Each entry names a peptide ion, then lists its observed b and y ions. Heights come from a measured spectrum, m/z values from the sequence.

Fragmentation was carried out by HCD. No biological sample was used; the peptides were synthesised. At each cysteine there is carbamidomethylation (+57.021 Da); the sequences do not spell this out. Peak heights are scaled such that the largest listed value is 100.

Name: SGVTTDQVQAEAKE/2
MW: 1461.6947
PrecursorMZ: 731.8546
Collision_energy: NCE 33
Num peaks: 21
145.061 23 b2
148.060 14 y1
244.129 95 b3
276.155 79 y2
345.177 68 b4
347.193 80 y3
476.235 41 y4
547.272 83 y5
561.251 11 b6
610.294 7 y11^2
675.331 68 y6
689.310 11 b7
774.399 58 y7
788.378 15 b8
902.458 40 y8
916.437 4 b9
987.474 5 b10
1017.485 89 y9
1116.517 5 b11
1118.532 100 y10
1219.580 85 y11

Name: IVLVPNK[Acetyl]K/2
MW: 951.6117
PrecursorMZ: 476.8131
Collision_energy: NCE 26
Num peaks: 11
147.113 1 y1
213.160 58 b2
264.661 5 y4^2
317.218 5 y2
326.244 28 b3
425.312 4 b4
431.261 3 y3
528.314 100 y4
627.382 25 y5
740.466 73 y6
839.535 8 y7

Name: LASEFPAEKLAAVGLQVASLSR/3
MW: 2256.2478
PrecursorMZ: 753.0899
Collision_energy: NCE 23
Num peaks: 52
175.119 10 y1
185.128 19 b2
262.151 21 y2
272.160 4 b3
375.235 15 y3
380.719 12 y7^2
401.203 13 b4
437.261 13 y8^2
462.267 56 y4
465.772 7 y9^2
487.253 2 b9^2
515.306 19 y10^2
533.304 93 y5
543.795 6 b10^2
548.271 41 b5
550.825 8 y11^2
579.314 16 b11^2
586.343 3 y12^2
614.832 38 b12^2
632.373 73 y6
645.324 3 b6
664.366 37 b13^2
692.877 37 b14^2
706.933 2 y14^2
716.361 4 b7
749.419 31 b15^2
760.431 77 y7
813.448 46 b16^2
845.404 9 b8
855.499 98 y17^2
862.983 49 b17^2
873.515 28 y8
898.501 17 b18^2
929.033 30 y18^2
930.537 100 y9
942.017 4 b19^2
973.499 5 b9
993.555 8 y19^2
998.559 2 b20^2
1029.605 17 y10
1037.071 39 y20^2
1042.075 3 b21^2
1072.589 5 y21^2
1086.583 4 b10
1100.642 12 y11
1157.620 9 b11
1171.679 4 y12
1228.657 21 b12
1284.763 2 y13
1327.726 16 b13
1384.747 7 b14
1497.831 7 b15

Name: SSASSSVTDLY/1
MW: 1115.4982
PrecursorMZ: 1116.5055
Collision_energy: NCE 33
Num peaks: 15
175.071 32 b2
182.081 7 y1
246.108 51 b3
295.165 37 y2
333.140 100 b4
410.192 10 y3
420.173 39 b5
507.205 58 b6
511.240 15 y4
606.273 41 b7
610.308 7 y5
707.321 36 b8
822.348 56 b9
871.404 7 y8
935.432 15 b10